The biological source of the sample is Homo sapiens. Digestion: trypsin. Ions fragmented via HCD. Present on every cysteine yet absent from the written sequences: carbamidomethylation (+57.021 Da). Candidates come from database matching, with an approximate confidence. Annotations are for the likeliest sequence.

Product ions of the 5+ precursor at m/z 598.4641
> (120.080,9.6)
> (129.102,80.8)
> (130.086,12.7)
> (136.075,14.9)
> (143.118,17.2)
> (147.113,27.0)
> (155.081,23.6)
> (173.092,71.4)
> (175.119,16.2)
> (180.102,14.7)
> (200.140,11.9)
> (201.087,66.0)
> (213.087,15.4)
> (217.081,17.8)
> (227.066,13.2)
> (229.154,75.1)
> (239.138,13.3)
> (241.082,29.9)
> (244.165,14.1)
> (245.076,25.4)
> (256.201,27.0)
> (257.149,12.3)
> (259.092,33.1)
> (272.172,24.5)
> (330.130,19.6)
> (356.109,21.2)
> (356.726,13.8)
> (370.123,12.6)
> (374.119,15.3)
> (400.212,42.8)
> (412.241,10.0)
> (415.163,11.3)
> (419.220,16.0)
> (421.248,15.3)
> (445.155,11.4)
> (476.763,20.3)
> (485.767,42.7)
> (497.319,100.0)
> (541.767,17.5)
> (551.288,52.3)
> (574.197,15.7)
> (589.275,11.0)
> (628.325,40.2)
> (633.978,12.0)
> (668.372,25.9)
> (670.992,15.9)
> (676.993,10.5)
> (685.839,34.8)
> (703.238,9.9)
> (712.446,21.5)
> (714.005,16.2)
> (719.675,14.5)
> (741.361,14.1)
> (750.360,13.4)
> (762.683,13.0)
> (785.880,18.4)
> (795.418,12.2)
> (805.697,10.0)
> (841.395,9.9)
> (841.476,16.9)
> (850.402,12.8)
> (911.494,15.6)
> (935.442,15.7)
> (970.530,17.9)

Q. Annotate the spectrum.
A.
497.319 → y4
173.092 → a2
201.087 → b2
551.288 → y9++
400.212 → y10+++
485.767 → y8++
628.325 → y11++
685.839 → y12++
259.092 → internal-EE
241.082 → internal-EE-H2O
245.076 → internal-ED
272.172 → y2
155.081 → internal-GP
712.446 → y6
356.109 → internal-EED-H2O
476.763 → y8-H2O++
330.130 → b3
785.880 → y14++
970.530 → y8
217.081 → internal-ES
175.119 → y1
419.220 → y11+++
574.197 → b5
421.248 → y7++
374.119 → internal-EED
719.675 → y19+++
741.361 → y13-H2O++
356.726 → y6++
750.360 → y13++
227.066 → internal-ED-H2O
762.683 → y20+++
850.402 → y15++
200.140 → internal-AK
445.155 → b4
415.163 → internal-GPME
412.241 → y7-H2O++
805.697 → y21+++
841.395 → y15-H2O++
703.238 → b6

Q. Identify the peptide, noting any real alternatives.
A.
1. AEEDEEEEEAKEAEDGPMEESKPKPR	0.99

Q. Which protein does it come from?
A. Troponin T, cardiac muscle (TNNT2, P45379), residues 53 to 78.